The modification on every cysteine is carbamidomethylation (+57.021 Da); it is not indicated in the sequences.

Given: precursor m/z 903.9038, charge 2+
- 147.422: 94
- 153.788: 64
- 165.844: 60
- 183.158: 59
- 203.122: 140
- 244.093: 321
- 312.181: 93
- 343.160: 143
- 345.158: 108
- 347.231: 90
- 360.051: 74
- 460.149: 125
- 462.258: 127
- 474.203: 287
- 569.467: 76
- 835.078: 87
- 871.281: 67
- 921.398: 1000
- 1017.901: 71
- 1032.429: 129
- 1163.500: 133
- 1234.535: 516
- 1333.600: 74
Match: MVNEVANQPSCDN(deam)SIK (probable, 90%)
Molecular formula: C72H119N21O29S2 | Calculated monoisotopic mass: 1805.7924 Da | Cleavages seen: 7 of 15 | Protein match: Eukaryotic translation initiation factor 4 gamma 3 isoform X1 (LOC113495640, A0A7E5VPR5) | Species: Trichoplusia ni | Measured neutral mass: 1805.793 Da | Residues whose order the peaks leave open: M1-N3, N7-Q8, P9-D12, S14-K16
Fragment matches:
- 147.422: 94 = ?
- 153.788: 64 = ?
- 165.844: 60 = ?
- 183.158: 59 = ?
- 203.122: 140 = a2
- 244.093: 321 = int(NE)
- 312.181: 93 = ?
- 343.160: 143 = int(VNE)
- 345.158: 108 = b3
- 347.231: 90 = y3
- 360.051: 74 = ?
- 460.149: 125 = int(PSCD)
- 462.258: 127 = y4
- 474.203: 287 = b4
- 569.467: 76 = ?
- 835.078: 87 = ?
- 871.281: 67 = ?
- 921.398: 1000 = y8
- 1017.901: 71 = ?
- 1032.429: 129 = y9-NH3
- 1163.500: 133 = y10
- 1234.535: 516 = y11
- 1333.600: 74 = y12

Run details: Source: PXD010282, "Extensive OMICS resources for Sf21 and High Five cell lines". The study covers Spodoptera frugiperda and Trichoplusia ni. Sample details: strain: High Five; material: cells; extract: tryptic peptides, high pH reversed-phase prefractionated; method: MaxQuant Andromeda peak list, HCD FTMS. The peptides result from digestion with trypsin. Fragment peaks have been charge-reduced to 1+ wherever their charge could be determined.